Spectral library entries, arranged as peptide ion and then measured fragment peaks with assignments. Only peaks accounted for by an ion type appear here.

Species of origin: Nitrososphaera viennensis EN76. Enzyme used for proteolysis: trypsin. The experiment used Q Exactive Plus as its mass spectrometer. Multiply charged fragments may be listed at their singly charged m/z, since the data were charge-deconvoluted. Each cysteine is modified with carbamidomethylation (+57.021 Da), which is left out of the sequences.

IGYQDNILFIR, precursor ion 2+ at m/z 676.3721
101.071[11] imm(Q)
120.081[11] imm(F)
136.076[100] imm(Y)
171.113[13] b2
175.119[18] y1
193.097[10] internal-GY-CO
221.092[3] internal-GY
288.203[10] y2
292.129[8] internal-YQ
349.153[2] internal-GYQ
435.272[26] y3
548.354[28] y4
661.438[11] y5
674.276[3] b6-NH3
775.483[27] y6
890.509[54] y7
1000.558[11] y8-H2O
1001.541[8] y8-NH3
1018.565[37] y8
1181.641[4] y9
1238.651[38] y10
Match confidence: confident

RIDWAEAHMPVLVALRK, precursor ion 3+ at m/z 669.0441
169.134[6] internal-PV-CO
197.128[6] internal-PV
269.106[2] internal-HM
310.213[3] internal-PVL
385.220[4] b3
487.338[4] y4
586.402[7] y5
642.335[3] b5
699.489[12] y6
771.378[15] b6
798.556[5] y7
814.423[3] a7
842.416[56] b7
878.582[3] y8-NH3
895.609[100] y8
951.478[21] a8
979.474[63] b8
1026.643[11] y9
1082.518[5] a9
1110.514[23] b9
1306.636[1] b11
2005.119[12] parent
Match confidence: confident